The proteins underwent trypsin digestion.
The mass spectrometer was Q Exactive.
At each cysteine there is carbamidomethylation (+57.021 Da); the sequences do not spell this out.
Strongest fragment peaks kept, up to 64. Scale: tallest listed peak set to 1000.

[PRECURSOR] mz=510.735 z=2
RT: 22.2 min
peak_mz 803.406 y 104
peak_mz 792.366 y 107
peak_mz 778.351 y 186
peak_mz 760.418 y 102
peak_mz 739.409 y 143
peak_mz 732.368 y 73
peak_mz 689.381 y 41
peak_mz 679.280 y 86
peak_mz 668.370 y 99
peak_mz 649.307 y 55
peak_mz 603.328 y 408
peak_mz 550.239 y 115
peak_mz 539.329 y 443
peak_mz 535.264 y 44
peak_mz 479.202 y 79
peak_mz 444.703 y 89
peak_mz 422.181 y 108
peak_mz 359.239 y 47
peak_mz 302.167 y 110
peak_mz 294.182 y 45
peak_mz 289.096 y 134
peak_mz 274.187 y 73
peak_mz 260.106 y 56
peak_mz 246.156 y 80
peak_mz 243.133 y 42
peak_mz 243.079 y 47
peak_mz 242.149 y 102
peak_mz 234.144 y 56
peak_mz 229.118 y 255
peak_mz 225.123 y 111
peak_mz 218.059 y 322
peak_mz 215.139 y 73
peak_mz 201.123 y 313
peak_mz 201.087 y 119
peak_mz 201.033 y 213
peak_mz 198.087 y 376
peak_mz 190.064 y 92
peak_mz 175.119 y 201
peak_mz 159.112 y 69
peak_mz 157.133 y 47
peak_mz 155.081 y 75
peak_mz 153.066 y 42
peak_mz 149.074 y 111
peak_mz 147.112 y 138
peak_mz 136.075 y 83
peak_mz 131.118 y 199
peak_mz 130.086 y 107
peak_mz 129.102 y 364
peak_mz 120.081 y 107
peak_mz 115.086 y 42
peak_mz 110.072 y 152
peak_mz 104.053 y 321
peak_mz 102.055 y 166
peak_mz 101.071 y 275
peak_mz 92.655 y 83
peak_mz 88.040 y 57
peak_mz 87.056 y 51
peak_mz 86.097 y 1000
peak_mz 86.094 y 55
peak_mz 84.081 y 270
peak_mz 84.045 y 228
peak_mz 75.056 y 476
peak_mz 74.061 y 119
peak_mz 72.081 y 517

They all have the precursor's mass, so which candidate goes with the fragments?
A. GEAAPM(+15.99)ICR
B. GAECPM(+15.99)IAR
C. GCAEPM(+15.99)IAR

(C)
Matched b and y ions: 1 for A, 5 for B and 9 for C.

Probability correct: 0.99
Fragment annotation:
imm L/I: 86.10
y5-CH4SO: 539.33
y5: 603.33
b2: 218.06
imm M: 104.05
imm E-H2O: 84.05
y1: 175.12
imm E: 102.06
y7-CH4SO: 739.41
b3: 289.10
y5^2: 302.17
y7: 803.41
y6-CH4SO: 668.37
a2: 190.06
y2: 246.16
y6: 732.37
y3: 359.24
Likely co-fragmented peptide: LQENICSR, 2+, precursor 510.25. Ions: b2 242.15, y3 422.18, y4 535.26, y5 649.31, y6 778.35